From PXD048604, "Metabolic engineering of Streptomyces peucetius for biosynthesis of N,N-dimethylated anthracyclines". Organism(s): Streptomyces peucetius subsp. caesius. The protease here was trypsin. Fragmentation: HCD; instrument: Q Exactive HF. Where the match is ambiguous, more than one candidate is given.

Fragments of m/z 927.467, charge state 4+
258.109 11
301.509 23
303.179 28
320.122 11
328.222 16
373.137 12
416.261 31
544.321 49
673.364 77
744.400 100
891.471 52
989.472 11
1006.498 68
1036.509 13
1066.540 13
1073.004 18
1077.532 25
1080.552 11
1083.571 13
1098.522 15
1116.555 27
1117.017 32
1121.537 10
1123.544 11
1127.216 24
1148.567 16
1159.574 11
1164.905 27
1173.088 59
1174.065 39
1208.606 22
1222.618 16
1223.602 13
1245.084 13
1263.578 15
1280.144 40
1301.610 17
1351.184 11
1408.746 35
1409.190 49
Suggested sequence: TLLSGEYDEREALVNIRAEAGGVDAADFAEQLQR
How sure: good
Could also be: -
Mods: none
Chemical formula: C158H252N46O57
Theoretical neutral mass: 3705.8234 Da
Protein: Peptide chain release factor 2 (prfB, A0ABY6I5Y6)
Order not fixed by the main ion series: T1-L2, S4-E19, A20-G22, Q33-R34
Peak labels: 258.109 = EQ internal | 303.179 = y2 | 328.222 = b3 | 373.137 = DAAD internal | 416.261 = y3 | 544.321 = y4 | 673.364 = y5 | 744.400 = y6 | 891.471 = y7 | 989.472 = y8-17 | 1006.498 = y8 | 1077.532 = y9 | 1080.552 = b19^2 | 1127.216 = y31^3 | 1148.567 = y10 | 1164.905 = y32^3 | 1173.088 = b22^2 | 1222.618 = b23^2 | 1263.578 = y11 | 1280.144 = b24^2 | 1351.184 = b26^2